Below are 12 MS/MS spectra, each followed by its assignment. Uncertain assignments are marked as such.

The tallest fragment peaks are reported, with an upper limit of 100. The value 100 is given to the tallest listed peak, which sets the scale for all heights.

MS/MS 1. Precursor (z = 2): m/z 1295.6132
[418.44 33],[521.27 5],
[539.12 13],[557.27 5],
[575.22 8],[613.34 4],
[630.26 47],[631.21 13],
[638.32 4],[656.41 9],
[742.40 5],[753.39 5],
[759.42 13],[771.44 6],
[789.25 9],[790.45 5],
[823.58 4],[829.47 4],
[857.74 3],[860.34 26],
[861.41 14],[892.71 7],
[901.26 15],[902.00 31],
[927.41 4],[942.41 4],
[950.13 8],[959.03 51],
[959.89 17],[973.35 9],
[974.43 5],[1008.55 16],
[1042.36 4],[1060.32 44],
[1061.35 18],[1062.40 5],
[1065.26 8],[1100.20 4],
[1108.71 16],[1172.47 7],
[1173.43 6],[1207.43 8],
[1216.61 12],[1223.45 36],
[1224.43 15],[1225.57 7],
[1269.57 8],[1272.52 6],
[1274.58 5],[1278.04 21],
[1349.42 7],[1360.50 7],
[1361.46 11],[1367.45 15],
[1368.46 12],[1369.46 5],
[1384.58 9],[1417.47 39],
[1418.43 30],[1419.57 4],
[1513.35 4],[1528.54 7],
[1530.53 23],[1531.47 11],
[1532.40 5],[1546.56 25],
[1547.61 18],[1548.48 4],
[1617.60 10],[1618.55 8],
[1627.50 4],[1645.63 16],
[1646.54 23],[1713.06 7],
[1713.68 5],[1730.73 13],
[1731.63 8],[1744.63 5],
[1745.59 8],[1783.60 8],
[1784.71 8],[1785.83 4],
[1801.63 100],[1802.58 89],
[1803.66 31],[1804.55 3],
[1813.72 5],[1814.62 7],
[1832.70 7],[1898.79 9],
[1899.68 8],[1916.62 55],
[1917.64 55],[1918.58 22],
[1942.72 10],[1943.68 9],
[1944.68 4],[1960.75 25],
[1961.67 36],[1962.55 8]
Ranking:
1) SASESLVN(+0.98)GVVEGHYSLTEPDGSVR, almost certain, 98%
Measured neutral mass: 2589.212 Da
Peak labels:
y4: 418.44
y6 +PD: 630.26
y7 +E: 759.42
y8 +T: 860.34
y9 +L: 973.35
y10 +S: 1060.32
y11 +Y: 1223.45
y12 +H: 1360.50
y13 +G: 1417.47
y14 +E: 1546.56
y15 +V: 1645.63
y16 +V: 1744.63
y17 +G: 1801.63
y17++: 901.26
y18 +N(+0.98): 1916.62
y18++: 959.03
y19++ +V: 1008.55
y21++ +SL: 1108.71
y23++ +SE: 1216.61
b6: 575.22
b8 +VN(+0.98): 789.25
b14: 1367.45
b15 +Y: 1530.53
b16 +S: 1617.60
b17 +L: 1730.73
b19 +TE: 1960.75
y10-H2O: 1042.36
y14-H2O: 1528.54
y15-H2O: 1627.50
y18-H2O: 1898.79
y23-H2O++: 1207.43
b6-H2O: 557.27
b10-H2O: 927.41
b14-H2O: 1349.42
b17-NH3: 1713.68
b18-H2O: 1813.72
b18-NH3: 1814.62
b19-H2O: 1942.72
y6 isotope: 631.21
y8 isotope: 861.41
y9 isotope: 974.43
y10 isotope: 1061.35
y11 isotope: 1224.43
b14 isotope: 1368.46
y13 isotope: 1418.43
b15 isotope: 1531.47
y14 isotope: 1547.61
b16 isotope: 1618.55
b17 isotope: 1731.63
y17 isotope: 1802.58
y18 isotope: 1917.64
b19-H2O isotope: 1943.68
b19 isotope: 1961.67

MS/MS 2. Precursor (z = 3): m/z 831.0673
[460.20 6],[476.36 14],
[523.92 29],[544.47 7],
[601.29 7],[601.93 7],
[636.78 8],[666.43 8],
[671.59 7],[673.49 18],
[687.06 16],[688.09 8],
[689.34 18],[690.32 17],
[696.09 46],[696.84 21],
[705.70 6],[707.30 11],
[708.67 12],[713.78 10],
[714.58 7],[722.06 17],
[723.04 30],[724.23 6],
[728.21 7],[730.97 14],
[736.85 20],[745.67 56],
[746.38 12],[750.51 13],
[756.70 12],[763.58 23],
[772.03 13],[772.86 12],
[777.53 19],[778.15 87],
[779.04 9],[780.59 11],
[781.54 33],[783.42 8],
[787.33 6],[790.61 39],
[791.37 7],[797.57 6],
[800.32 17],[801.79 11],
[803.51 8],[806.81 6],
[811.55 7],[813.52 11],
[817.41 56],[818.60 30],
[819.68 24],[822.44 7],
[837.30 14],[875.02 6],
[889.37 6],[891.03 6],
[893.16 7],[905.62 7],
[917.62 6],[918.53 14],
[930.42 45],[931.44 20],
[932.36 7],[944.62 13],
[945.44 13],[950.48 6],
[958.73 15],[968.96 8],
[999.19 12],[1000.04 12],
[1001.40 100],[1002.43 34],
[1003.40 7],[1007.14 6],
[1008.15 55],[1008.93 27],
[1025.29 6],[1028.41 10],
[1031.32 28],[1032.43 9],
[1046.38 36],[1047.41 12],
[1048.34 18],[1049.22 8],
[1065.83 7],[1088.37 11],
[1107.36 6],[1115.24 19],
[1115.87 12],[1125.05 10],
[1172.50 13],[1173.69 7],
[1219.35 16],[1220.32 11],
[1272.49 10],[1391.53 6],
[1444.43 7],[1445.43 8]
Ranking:
1) QPAYTNQDLGMN(+0.98)GVAIQNVDVDK, highly likely, 90%
Measured neutral mass: 2490.180 Da
Peak labels:
y4: 476.36
y6 +NV: 689.34
y7 +Q: 817.41
y8 +I: 930.42
y9 +A: 1001.40
y12 +N(+0.98)GV: 1272.49
y12++: 636.78
y14++ +GM: 730.97
y15++ +L: 787.33
b4: 460.20
b7 +TNQ: 803.51
b8 +D: 918.53
b9 +L: 1031.32
b10 +G: 1088.37
b11 +M: 1219.35
b13 +N(+0.98)G: 1391.53
b13++: 696.09
b14++ +V: 745.67
b15++ +A: 781.54
b21++: 1115.87
y7-NH3: 800.32
b11-H2O++: 601.29
b14-H2O++: 736.85
y7 isotope: 818.60
y8 isotope: 931.44
y9 isotope: 1002.43
b9 isotope: 1032.43
b11 isotope: 1220.32

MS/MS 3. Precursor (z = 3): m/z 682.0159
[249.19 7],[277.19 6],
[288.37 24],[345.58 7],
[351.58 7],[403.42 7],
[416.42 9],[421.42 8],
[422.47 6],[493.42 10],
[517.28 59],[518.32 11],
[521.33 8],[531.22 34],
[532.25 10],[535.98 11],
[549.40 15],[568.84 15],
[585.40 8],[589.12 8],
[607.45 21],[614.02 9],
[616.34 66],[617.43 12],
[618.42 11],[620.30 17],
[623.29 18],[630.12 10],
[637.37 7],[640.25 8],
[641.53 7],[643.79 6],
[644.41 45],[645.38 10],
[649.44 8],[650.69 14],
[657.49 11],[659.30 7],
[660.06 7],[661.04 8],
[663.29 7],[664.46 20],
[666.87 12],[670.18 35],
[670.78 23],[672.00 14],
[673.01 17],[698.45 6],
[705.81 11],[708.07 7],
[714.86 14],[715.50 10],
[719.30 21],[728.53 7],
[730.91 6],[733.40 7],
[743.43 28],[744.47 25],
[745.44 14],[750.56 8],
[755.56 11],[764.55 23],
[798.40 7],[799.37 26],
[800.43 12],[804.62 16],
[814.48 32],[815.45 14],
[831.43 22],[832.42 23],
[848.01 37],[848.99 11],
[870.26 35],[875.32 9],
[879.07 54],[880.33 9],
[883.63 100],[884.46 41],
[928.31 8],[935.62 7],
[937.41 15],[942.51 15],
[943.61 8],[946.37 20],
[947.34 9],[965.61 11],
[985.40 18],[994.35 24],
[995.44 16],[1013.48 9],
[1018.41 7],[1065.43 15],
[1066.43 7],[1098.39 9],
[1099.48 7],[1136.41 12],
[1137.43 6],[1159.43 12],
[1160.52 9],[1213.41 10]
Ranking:
1) LKEWEIADLN(+0.98)SQVNDLR, more likely than not, 70%
2) LKEWEIADLNSQ(+0.98)VNDLR, less likely, 25%
Measured neutral mass: 2043.026 Da
Peak labels (best match):
y2 +LR: 288.37
y3 +D: 403.42
y4 +N: 517.28
y5 +V: 616.34
y7 +SQ: 831.43
y7++: 416.42
y8 +N(+0.98): 946.37
y11++ +ADL: 623.29
y16+++: 644.41
b6: 799.37
b8 +AD: 985.40
b8++: 493.42
b9 +L: 1098.39
b10 +N(+0.98): 1213.41
b10++: 607.45
b12++ +SQ: 714.86
b13++ +V: 764.55
b15++ +ND: 879.07
b16++ +L: 935.62
y9-H2O++: 521.33
b13-H2O++: 755.56
b7 or b15-H2O++: 870.26
y4 isotope: 518.32
y5 isotope: 617.43
b6 isotope: 800.43
y8 isotope: 947.34
b9 isotope: 1099.48

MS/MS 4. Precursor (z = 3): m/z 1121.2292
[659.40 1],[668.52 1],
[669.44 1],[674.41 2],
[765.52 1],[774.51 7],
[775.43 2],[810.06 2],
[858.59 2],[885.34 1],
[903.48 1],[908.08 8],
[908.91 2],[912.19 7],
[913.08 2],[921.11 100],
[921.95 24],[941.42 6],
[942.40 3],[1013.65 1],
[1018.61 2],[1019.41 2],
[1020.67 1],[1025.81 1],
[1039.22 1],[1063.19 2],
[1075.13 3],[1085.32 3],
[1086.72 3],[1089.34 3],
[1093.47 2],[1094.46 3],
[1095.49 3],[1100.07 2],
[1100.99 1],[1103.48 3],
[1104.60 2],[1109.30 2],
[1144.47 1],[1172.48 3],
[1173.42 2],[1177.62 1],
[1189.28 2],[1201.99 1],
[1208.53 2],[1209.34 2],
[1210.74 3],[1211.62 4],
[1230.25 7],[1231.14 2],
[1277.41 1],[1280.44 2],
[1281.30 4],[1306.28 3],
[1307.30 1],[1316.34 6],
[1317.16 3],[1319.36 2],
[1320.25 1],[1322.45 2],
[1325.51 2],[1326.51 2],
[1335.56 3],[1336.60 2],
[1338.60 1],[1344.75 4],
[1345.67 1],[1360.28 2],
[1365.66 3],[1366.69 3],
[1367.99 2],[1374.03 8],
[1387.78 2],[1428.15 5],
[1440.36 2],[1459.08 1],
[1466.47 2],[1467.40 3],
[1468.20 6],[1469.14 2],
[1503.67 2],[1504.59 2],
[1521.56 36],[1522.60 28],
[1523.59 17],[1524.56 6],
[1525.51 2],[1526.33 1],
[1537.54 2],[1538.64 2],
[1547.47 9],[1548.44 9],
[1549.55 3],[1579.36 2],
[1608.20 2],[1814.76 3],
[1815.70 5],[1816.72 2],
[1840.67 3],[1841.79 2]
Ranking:
1) AGADIGFVATGDHLPVPPVPDYSGSPAVNQN(+0.98)GIK, more likely than not, 65%
2) AGADIGFVATGDHLPVPPVPDYSGSPAVN(+0.98)QNGIK, less likely, 15%
3) AGADIGFVATGDHLPVPPVPDYSGSPAVNQ(+0.98)NGIK, less likely, 10%
Measured neutral mass: 3360.666 Da
Peak labels (best match):
y9: 941.42
y11 +GS: 1085.32
y12 +S: 1172.48
y15 +PDY: 1547.47
y18 +PPV: 1840.67
y18++: 921.11
y24++: 1230.25
y27++ +VAT: 1365.66
b16: 1521.56
b19 +PPV: 1814.76
b19++: 908.08
b22++ +PDY: 1095.49
b28++: 1344.75
y12 isotope: 1173.42
b16 isotope: 1522.60
y15 isotope: 1548.44
y18 isotope: 1841.79

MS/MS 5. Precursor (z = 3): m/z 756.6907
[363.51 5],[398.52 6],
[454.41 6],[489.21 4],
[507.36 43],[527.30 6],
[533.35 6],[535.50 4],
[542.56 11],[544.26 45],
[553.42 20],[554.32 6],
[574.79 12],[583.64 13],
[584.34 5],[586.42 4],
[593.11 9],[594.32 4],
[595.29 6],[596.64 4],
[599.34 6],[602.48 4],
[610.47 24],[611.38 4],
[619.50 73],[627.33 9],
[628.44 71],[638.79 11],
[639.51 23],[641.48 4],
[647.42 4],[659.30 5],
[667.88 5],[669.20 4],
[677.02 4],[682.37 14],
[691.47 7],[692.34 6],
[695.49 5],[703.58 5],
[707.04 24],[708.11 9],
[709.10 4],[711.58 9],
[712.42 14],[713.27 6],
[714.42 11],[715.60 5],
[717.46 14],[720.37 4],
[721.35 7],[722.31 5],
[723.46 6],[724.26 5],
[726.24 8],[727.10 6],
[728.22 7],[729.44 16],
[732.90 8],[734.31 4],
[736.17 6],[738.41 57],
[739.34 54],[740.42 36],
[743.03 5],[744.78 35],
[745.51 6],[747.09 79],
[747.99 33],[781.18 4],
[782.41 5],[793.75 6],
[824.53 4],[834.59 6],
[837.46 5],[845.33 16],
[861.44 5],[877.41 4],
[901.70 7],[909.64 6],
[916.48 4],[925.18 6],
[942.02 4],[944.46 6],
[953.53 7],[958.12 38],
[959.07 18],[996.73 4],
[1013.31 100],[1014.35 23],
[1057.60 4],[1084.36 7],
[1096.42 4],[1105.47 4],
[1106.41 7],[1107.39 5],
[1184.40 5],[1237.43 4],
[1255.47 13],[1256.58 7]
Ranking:
1) RPATQNQAN(+0.98)TTAPAYSTMSTR, about even, 40%
2) RPATQN(+0.98)QANTTAPAYSTMSTR, less likely, 35%
3) RPATQNQ(+0.98)ANTTAPAYSTMSTR, less likely, 15%
Measured neutral mass: 2267.050 Da
Peak labels (best match):
y5: 595.29
y6 +S: 682.37
y7 +Y: 845.33
y8 +A: 916.48
y9 +P: 1013.31
y9++: 507.36
y10 +A: 1084.36
b11: 1184.40
b12 +A: 1255.47
b12++: 628.44
b14++ +PA: 712.42
b11-H2O++: 583.64
b12-H2O++: 619.50
b10++ or y10++: 542.56
y11++ or b11++: 593.11
y9 isotope: 1014.35
b12 isotope: 1256.58

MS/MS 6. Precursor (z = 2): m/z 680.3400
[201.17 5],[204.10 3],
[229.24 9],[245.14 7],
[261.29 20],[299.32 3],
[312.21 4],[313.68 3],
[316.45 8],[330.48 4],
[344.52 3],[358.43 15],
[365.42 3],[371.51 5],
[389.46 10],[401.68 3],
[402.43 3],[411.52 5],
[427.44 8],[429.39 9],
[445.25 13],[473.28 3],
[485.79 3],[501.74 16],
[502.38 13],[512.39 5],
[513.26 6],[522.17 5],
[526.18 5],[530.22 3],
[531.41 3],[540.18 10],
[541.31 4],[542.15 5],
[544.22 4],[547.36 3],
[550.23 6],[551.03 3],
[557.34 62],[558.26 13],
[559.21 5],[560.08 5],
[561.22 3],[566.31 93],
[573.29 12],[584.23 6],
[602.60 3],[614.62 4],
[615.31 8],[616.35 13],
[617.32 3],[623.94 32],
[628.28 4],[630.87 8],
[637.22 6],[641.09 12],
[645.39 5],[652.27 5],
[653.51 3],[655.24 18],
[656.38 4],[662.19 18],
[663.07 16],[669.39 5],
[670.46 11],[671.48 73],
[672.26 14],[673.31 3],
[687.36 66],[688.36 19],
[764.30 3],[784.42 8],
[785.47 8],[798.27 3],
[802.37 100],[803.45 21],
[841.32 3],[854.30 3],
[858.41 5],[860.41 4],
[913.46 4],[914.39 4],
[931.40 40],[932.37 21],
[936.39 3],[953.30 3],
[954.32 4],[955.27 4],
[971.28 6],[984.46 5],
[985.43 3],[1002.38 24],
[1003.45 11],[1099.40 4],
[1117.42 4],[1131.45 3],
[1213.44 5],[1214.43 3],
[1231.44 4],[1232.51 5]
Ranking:
1) LDEAEN(+0.98)NALKGGK, highly likely, 95%
Measured neutral mass: 1358.665 Da
Peak labels:
y2 +GK: 204.10
y3 +G: 261.29
y5 +LK: 502.38
y6 +A: 573.29
y7 +N: 687.36
y8 +N(+0.98): 802.37
y9 +E: 931.40
y10 +A: 1002.38
y10++: 501.74
y11 +E: 1131.45
y11++: 566.31
y12++ +D: 623.94
b2 +LD: 229.24
b4 +EA: 429.39
b8: 858.41
b9 +L: 971.28
b10 +K: 1099.40
b12 +GG: 1213.44
y7-NH3: 670.46
y8-H2O: 784.42
y8-NH3: 785.47
y9-H2O: 913.46
y9-NH3: 914.39
y10-H2O: 984.46
y11-H2O++: 557.34
b5-H2O: 540.18
b6-H2O: 655.24
b8-NH3: 841.32
b9-H2O: 953.30
b9-NH3: 954.32
a2: 201.17
a5: 530.22
prec-H2O++: 671.48
b5-H2O isotope: 541.31
b6-H2O isotope: 656.38
y7 isotope: 688.36
y8 isotope: 803.45
y9 isotope: 932.37
y10 isotope: 1003.45
b12 isotope: 1214.43

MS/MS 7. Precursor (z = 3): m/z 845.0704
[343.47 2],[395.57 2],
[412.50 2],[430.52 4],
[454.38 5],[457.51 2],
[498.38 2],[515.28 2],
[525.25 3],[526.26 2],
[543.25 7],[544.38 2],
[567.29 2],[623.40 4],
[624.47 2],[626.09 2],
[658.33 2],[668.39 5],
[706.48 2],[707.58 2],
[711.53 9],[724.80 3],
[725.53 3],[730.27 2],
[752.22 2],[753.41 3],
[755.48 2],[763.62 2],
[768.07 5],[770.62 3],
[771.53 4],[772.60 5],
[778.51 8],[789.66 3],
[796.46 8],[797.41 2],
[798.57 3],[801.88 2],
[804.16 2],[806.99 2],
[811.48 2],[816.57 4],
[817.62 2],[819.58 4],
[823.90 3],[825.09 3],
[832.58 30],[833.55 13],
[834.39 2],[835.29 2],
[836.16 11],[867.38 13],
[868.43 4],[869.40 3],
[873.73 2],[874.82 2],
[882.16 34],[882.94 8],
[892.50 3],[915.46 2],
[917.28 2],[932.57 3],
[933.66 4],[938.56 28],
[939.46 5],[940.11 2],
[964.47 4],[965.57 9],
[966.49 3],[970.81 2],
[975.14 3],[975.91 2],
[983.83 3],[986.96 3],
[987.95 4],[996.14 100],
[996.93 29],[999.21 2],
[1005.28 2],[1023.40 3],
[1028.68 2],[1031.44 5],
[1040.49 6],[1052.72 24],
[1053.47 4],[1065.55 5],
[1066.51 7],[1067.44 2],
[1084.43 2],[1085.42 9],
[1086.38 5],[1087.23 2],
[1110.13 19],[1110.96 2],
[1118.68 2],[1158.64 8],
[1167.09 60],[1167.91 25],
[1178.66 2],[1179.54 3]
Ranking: no reliable match
Measured neutral mass: 2532.189 Da

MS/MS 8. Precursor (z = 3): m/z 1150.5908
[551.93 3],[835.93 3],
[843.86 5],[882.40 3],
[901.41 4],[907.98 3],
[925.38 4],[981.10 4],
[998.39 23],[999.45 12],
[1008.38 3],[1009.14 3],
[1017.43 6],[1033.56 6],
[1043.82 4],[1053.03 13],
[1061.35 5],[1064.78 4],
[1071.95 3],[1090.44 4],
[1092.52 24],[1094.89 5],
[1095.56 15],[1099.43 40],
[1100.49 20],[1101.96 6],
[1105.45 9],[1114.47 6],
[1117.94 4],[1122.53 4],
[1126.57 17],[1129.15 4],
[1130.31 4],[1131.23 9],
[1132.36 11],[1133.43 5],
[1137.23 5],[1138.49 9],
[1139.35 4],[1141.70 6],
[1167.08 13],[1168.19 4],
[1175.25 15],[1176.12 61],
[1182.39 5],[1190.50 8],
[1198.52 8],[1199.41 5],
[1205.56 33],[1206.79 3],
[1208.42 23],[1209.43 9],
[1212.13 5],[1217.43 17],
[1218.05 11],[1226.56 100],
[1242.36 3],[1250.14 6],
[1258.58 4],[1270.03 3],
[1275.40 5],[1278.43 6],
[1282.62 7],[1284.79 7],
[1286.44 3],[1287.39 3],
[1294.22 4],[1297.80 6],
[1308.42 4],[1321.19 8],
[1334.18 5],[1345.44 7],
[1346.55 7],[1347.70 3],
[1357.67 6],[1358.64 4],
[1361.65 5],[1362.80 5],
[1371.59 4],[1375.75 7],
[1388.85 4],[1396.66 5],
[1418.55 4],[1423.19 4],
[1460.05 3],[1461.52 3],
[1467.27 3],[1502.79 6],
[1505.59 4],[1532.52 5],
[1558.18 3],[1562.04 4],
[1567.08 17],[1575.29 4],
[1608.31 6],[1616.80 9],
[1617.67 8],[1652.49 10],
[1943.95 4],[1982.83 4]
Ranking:
1) HPVGISAFN(+0.98)ISYSDAGLFGVAFVTPGQQAAEVAK, more likely than not, 80%
2) other, less likely, 20%
Measured neutral mass: 3448.751 Da
Peak labels:
y9: 901.41
y10 +P: 998.39
y11 +T: 1099.43
y12 +V: 1198.52
y20++: 981.10
y26++: 1321.19
b21++: 1053.03
b22++ +F: 1126.57
b23++ +V: 1176.12
b24++ +T: 1226.56
b29++: 1467.27
b30++ +A: 1502.79
b31++ +E: 1567.08
b32++ +V: 1616.80
b33++ +A: 1652.49
b13-NH3: 1357.67
b23-H2O++: 1167.08
b24-NH3++ or b24-H2O++: 1218.05
y10 isotope: 999.45
y11 isotope: 1100.49
y12 isotope: 1199.41
b13-NH3 isotope: 1358.64

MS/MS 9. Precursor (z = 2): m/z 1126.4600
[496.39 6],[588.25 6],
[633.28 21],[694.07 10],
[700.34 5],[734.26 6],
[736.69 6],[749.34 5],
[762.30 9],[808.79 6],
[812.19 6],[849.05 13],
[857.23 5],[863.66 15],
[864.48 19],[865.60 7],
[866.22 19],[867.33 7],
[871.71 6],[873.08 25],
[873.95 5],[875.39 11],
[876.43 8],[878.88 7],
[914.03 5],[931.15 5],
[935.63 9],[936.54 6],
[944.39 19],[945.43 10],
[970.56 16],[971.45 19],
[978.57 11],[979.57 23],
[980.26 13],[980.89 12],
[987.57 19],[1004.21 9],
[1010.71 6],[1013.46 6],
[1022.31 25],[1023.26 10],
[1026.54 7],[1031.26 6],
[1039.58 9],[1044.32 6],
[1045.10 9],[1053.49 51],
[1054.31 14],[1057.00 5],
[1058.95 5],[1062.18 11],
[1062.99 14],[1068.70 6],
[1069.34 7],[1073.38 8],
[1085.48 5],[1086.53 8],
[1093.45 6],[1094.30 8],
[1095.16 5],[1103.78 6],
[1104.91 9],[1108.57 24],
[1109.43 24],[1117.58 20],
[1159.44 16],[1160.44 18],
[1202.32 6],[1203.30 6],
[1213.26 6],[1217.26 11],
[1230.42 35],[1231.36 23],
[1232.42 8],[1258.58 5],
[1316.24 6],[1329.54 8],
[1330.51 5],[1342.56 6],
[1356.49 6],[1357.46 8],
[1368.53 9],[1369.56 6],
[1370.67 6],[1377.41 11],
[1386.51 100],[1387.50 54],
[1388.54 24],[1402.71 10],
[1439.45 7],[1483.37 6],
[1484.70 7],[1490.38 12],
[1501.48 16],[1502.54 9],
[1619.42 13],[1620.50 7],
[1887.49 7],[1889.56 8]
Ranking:
1) C(+45.99)ENDENN(+0.98)GVAHFLEHMAFK, almost certain, 98%
Measured neutral mass: 2250.905 Da
Peak labels:
y5: 633.28
y6 +E: 762.30
y7 +L: 875.39
y9 +HF: 1159.44
y10 +A: 1230.42
y11 +V: 1329.54
y12 +G: 1386.51
y12++: 694.07
y13 +N(+0.98): 1501.48
y15++ +EN: 873.08
y17++ +ND: 987.57
b7: 866.22
b12: 1377.41
b13 +L: 1490.38
b14 +E: 1619.42
b16 +HM: 1887.49
b16++: 944.39
b18++ +AF: 1053.49
y7-H2O: 857.23
y12-H2O: 1368.53
y13-NH3: 1484.70
b6-NH3: 734.26
b7-NH3: 849.05
b9-H2O: 1004.21
b11-NH3: 1213.26
a11: 1202.32
y8 or b9: 1022.31
prec-H2O++: 1117.58
b7 isotope: 867.33
y7 isotope: 876.43
y10 isotope: 1231.36
y11 isotope: 1330.51
y12 isotope: 1387.50
y13 isotope: 1502.54
b14 isotope: 1620.50

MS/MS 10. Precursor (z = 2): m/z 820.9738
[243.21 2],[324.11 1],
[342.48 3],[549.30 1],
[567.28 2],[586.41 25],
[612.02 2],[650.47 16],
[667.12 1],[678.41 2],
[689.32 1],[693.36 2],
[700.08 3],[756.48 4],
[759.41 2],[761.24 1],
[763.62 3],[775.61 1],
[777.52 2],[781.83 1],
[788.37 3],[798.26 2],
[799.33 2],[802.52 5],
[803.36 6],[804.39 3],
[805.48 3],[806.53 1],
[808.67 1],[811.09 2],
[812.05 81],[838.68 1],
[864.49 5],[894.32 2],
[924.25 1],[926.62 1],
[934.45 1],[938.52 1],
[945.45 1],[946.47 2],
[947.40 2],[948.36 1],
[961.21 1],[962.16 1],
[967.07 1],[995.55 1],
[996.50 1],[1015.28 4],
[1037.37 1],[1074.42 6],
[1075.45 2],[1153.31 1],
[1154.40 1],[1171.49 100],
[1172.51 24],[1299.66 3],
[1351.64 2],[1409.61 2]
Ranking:
1) Q(+0.98)LVKPPISVFGLEGR, almost certain, 98%
Measured neutral mass: 1639.933 Da
Peak labels:
y10: 1074.42
y11 +P: 1171.49
y11++: 586.41
y12 +K: 1299.66
y12++: 650.47
y13++ +V: 700.08
y14++ +L: 756.48
b3 +Q(+0.98)LV: 342.48
prec-H2O++: 812.05
y10 isotope: 1075.45
y11 isotope: 1172.51

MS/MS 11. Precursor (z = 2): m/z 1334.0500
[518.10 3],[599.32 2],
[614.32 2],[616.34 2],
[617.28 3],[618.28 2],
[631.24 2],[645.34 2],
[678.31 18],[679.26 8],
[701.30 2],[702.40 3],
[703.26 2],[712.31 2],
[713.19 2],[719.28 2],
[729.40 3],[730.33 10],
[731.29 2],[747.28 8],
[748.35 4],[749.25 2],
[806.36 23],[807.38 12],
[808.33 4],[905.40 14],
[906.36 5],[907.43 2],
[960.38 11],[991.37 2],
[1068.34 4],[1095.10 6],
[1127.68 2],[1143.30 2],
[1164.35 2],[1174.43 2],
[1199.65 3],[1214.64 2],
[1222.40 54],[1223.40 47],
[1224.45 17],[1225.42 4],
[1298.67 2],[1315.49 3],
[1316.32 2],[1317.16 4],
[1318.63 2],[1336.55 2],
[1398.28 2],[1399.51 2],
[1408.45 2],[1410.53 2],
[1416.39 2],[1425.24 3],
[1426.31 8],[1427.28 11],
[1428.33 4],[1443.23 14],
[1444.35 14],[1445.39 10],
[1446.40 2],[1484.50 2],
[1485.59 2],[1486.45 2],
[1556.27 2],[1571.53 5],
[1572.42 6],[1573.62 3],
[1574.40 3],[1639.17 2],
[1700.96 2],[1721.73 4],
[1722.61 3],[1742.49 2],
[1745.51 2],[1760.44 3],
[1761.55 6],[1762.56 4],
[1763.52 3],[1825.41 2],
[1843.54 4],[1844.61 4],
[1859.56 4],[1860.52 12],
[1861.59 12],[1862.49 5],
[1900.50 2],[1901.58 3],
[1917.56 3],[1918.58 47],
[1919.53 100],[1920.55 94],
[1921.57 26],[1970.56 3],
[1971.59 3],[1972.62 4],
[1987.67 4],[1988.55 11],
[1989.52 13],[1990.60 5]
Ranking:
1) C(+45.99)DVINGVPTC(+47.98)SC(+45.99)LPGYVGAPLSGC(+45.99)R, about even, 40%
2) other, about even, 60%
Measured neutral mass: 2666.085 Da
Peak labels:
y6: 678.31
y8 +GA: 806.36
y9 +V: 905.40
y12 +PGY: 1222.40
y14 +C(+45.99)L: 1484.50
b7: 747.28
b18: 1918.58
b6-NH3: 631.24
b7-NH3: 730.33
b13-H2O: 1427.28
b17-H2O: 1843.54
b18-NH3: 1901.58
y6 isotope: 679.26
b7 isotope: 748.35
y8 isotope: 807.38
y9 isotope: 906.36
y12 isotope: 1223.40
y14 isotope: 1485.59

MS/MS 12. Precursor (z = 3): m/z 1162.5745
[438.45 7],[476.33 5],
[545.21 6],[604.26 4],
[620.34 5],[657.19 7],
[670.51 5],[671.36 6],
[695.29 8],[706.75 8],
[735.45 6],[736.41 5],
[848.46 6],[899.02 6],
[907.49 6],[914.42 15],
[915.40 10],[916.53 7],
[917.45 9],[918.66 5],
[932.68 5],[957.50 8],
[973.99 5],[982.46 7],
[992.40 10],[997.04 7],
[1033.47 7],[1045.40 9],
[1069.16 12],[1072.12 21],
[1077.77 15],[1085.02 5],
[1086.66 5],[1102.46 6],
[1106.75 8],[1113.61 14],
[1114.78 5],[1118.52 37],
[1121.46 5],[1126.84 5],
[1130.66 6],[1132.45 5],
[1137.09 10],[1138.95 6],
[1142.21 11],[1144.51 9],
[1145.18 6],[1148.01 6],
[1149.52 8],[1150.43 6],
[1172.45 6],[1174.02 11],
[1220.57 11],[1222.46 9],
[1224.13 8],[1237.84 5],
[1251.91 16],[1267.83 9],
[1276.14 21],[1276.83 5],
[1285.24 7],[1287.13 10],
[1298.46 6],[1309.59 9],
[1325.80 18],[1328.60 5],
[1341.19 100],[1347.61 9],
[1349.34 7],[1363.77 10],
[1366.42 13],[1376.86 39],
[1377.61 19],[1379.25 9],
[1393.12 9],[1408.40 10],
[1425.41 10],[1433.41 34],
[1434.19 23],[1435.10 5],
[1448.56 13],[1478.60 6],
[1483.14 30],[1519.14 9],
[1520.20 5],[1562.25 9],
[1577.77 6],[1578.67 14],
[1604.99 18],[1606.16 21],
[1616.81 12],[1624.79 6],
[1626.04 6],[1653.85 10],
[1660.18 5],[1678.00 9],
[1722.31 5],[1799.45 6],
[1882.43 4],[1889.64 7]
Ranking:
1) FQSSAVLALQEASEAYLVGLFEDTN(+0.98)LC(+45.99)AIHAK, more likely than not, 80%
2) other, less likely, 20%
Measured neutral mass: 3484.702 Da
Peak labels:
y10: 1132.45
y12 +FE: 1408.40
y14 +GL: 1578.67
y19++: 1077.77
y23++: 1285.24
y24++ +L: 1341.19
y25++ +A: 1376.86
y26++ +L: 1433.41
y27++ +V: 1483.14
y28++ +A: 1519.14
y29++ +S: 1562.25
y30++ +S: 1606.16
b6: 620.34
b9 +LAL: 917.45
b10 +Q: 1045.40
b16++: 848.46
y6-NH3: 671.36
y23-H2O++: 1276.14
b19-H2O++: 973.99

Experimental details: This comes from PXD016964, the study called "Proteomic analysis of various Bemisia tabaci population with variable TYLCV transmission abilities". Taxon: Bemisia tabaci. Sample details: material: whole adult insects; medium: cotton seedlings. The protein sample was treated with trypsin for digestion. Mass spectrometer used: LTQ Orbitrap Velos. Low-resolution MS/MS; allow 0.5 m/z on fragment masses.